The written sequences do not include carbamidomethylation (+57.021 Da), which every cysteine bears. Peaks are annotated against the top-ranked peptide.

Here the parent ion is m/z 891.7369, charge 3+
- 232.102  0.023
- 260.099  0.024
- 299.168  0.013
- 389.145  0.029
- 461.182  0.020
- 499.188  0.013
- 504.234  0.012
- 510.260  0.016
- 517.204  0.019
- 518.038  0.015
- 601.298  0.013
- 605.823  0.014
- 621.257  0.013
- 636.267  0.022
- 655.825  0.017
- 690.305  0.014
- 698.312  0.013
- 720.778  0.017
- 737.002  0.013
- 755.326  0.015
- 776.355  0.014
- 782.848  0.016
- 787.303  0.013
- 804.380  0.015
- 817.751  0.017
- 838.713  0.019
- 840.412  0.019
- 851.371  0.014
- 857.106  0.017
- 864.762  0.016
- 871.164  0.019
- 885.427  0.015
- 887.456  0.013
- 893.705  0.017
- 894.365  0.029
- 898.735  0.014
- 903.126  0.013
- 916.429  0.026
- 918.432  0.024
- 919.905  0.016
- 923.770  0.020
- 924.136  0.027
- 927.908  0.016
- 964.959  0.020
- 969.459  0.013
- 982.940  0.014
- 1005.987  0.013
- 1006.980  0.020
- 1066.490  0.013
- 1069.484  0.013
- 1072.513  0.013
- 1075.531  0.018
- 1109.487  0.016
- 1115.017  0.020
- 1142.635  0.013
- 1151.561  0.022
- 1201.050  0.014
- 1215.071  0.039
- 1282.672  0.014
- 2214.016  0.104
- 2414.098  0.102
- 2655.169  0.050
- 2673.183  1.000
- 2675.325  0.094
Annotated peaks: 389.145 -> b3; 499.188 -> b5-H2O; 517.204 -> b5; 918.432 -> y16^2+; 2214.016 -> y20; 2414.098 -> y22; 2673.183 -> precursor
Possible identities:
#1 CVEAGFSSIMFDGSHYPIDENVAK 60%

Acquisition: Enzymatic digestion was performed using trypsin.